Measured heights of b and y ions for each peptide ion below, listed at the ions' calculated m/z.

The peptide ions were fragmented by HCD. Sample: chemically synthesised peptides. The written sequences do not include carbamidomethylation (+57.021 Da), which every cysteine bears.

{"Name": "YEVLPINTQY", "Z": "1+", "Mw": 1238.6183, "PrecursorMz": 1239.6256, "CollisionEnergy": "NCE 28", "peak_list": {"293.1132": [12.3, "b2+"], "310.1397": [3.7, "y2+"], "392.1816": [23.1, "b3+"], "411.1874": [1.8, "y3+"], "505.2657": [8.9, "b4+"], "525.2303": [6.4, "y4+"], "602.3184": [11.8, "b5+"], "638.3144": [0.5, "y5+"], "715.4025": [7.3, "b6+"], "735.3672": [100.0, "y6+"], "829.4454": [3.7, "b7+"], "848.4512": [16.3, "y7+"], "930.4931": [6.1, "b8+"], "947.5197": [1.9, "y8+"], "1058.5516": [3.1, "b9+"]}}

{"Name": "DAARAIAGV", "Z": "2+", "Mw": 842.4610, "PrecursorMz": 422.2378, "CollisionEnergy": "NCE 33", "peak_list": {"118.0863": [82.7, "y1+"], "175.1077": [100.0, "y2+"], "187.0713": [18.2, "b2+"], "207.6084": [1.2, "b4++"], "243.1270": [3.9, "b5++"], "246.1448": [12.3, "y3+"], "258.1085": [3.0, "b3+"], "299.6690": [1.5, "b6++"], "414.2096": [28.4, "b4+"], "485.2467": [58.1, "b5+"], "586.3671": [10.1, "y6+"], "598.3307": [83.2, "b6+"], "657.4042": [47.3, "y7+"], "669.3679": [68.3, "b7+"], "726.3893": [85.0, "b8+"], "728.4413": [2.7, "y8+"]}}

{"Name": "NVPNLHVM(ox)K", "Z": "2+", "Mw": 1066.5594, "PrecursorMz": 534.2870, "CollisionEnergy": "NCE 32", "peak_list": {"147.1128": [2.7, "y1+"], "214.1186": [24.2, "b2+"], "294.1482": [4.1, "y2+"], "311.1714": [0.7, "b3+"], "379.2049": [2.2, "y6++"], "387.7165": [0.4, "b7++"], "393.2166": [3.7, "y3+"], "427.7313": [100.0, "y7++"], "477.2655": [2.3, "y8++"], "530.2755": [8.5, "y4+"], "538.2984": [0.5, "b5+"], "643.3596": [6.8, "y5+"], "675.3573": [0.5, "b6+"], "757.4025": [7.2, "y6+"], "774.4257": [0.7, "b7+"], "854.4553": [97.0, "y7+"], "921.4611": [0.5, "b8+"]}}

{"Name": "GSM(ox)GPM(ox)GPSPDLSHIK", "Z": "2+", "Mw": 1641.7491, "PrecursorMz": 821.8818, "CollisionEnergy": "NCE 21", "peak_list": {"147.1128": [6.4, "y1+"], "260.1969": [15.2, "y2+"], "292.0962": [9.0, "b3+"], "397.2558": [16.4, "y3+"], "484.2878": [18.7, "y4+"], "593.2058": [14.8, "b6+"], "597.3719": [31.8, "y5+"], "647.8267": [69.4, "y12++"], "650.2272": [18.7, "b7+"], "676.3373": [100.0, "y13++"], "692.2870": [10.5, "b14++"], "748.8290": [54.6, "b15++"], "749.8550": [80.8, "y14++"], "793.3711": [13.2, "y15++"], "809.4516": [38.4, "y7+"], "834.3121": [15.8, "b9+"], "896.4836": [5.5, "y8+"], "993.5364": [44.0, "y9+"], "1046.3917": [21.0, "b11+"], "1050.5579": [52.2, "y10+"], "1159.4758": [13.5, "b12+"], "1246.5078": [11.6, "b13+"], "1294.6460": [8.1, "y12+"], "1351.6675": [20.1, "y13+"], "1383.5668": [10.9, "b14+"], "1496.6509": [6.9, "b15+"]}}

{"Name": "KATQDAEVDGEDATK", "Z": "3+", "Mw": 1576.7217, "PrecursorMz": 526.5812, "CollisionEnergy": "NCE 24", "peak_list": {"147.1128": [4.0, "y1+"], "200.1394": [1.9, "b2+"], "248.1605": [2.6, "y2+"], "272.6399": [6.8, "b5++"], "301.1870": [2.1, "b3+"], "308.1585": [8.9, "b6++"], "310.6479": [2.7, "y6++"], "319.1976": [2.5, "y3+"], "368.1614": [15.1, "y7++"], "372.6798": [20.2, "b7++"], "417.6956": [27.1, "y8++"], "422.2140": [8.1, "b8++"], "429.2456": [3.6, "b4+"], "434.2245": [6.8, "y4+"], "479.7274": [6.2, "b9++"], "508.2382": [3.5, "b10++"], "517.7355": [6.7, "y10++"], "544.2725": [26.7, "b5+"], "563.2672": [7.2, "y5+"], "615.3097": [29.7, "b6+"], "620.2886": [47.5, "y6+"], "630.2729": [2.5, "b12++"], "735.3156": [95.5, "y7+"], "744.3522": [100.0, "b7+"], "834.3840": [22.9, "y8+"], "843.4207": [9.7, "b8+"], "958.4476": [2.0, "b9+"], "963.4266": [6.2, "y9+"]}}

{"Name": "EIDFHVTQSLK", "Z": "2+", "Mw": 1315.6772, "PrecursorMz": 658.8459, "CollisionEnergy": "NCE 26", "peak_list": {"147.1128": [35.0, "y1+"], "243.1339": [16.3, "b2+"], "260.1969": [12.7, "y2+"], "347.2289": [18.2, "y3+"], "358.1609": [27.7, "b3+"], "406.7349": [32.5, "y7++"], "475.2875": [12.1, "y4+"], "480.2691": [62.7, "y8++"], "485.7351": [1.0, "b8++"], "505.2293": [5.4, "b4+"], "537.7825": [100.0, "y9++"], "576.3351": [64.4, "y5+"], "594.3246": [30.7, "y10++"], "642.2882": [31.3, "b5+"], "675.4036": [60.6, "y6+"], "741.3566": [24.9, "b6+"], "812.4625": [71.1, "y7+"], "842.4043": [6.7, "b7+"], "959.5309": [24.5, "y8+"], "970.4629": [7.0, "b8+"], "1057.4949": [13.2, "b9+"], "1074.5579": [54.7, "y9+"], "1170.5790": [8.7, "b10+"]}}

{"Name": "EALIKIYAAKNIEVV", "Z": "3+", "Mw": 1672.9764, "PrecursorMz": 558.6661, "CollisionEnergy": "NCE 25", "peak_list": {"118.0863": [100.0, "y1+"], "201.0870": [17.0, "b2+"], "217.1547": [51.7, "y2+"], "314.1711": [14.6, "b3+"], "427.2551": [12.4, "b4+"], "608.3585": [4.6, "b11++"], "664.9005": [9.0, "b12++"], "668.4341": [8.0, "b6+"], "680.9136": [7.6, "y12++"], "701.4192": [3.0, "y6+"], "729.4218": [62.7, "b13++"], "737.4556": [10.5, "y13++"], "772.4564": [5.7, "y7+"], "778.9560": [43.1, "b14++"], "831.4974": [10.8, "b7+"], "843.4935": [4.6, "y8+"], "902.5346": [9.6, "b8+"], "973.5717": [12.5, "b9+"]}}

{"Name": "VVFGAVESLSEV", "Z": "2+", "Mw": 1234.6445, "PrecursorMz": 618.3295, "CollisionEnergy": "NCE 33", "peak_list": {"118.0863": [100.0, "y1+"], "199.1441": [76.8, "b2+"], "334.1609": [22.0, "y3+"], "346.2125": [13.4, "b3+"], "474.2711": [68.4, "b5+"], "534.2770": [15.7, "y5+"], "573.3395": [36.4, "b6+"], "702.3821": [15.9, "b7+"], "789.4141": [22.5, "b8+"]}}

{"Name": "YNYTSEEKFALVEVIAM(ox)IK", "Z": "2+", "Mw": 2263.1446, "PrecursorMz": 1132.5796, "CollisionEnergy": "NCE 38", "peak_list": {"147.1128": [17.4, "y1+"], "260.1969": [21.7, "y2+"], "278.1135": [100.0, "b2+"], "407.2323": [21.2, "y3+"], "441.1768": [16.4, "b3+"], "478.2694": [23.0, "y4+"], "542.2245": [2.7, "b4+"], "591.3535": [9.4, "y5+"], "690.4219": [3.5, "y6+"], "787.8723": [9.9, "b13++"], "819.4645": [7.4, "y7+"], "887.3417": [7.0, "b7+"], "1102.6541": [3.2, "y10+"], "1162.5051": [8.5, "b9+"], "1233.5422": [11.2, "b10+"], "1249.7224": [4.1, "y11+"], "1346.6263": [8.6, "b11+"], "1574.7373": [3.9, "b13+"]}}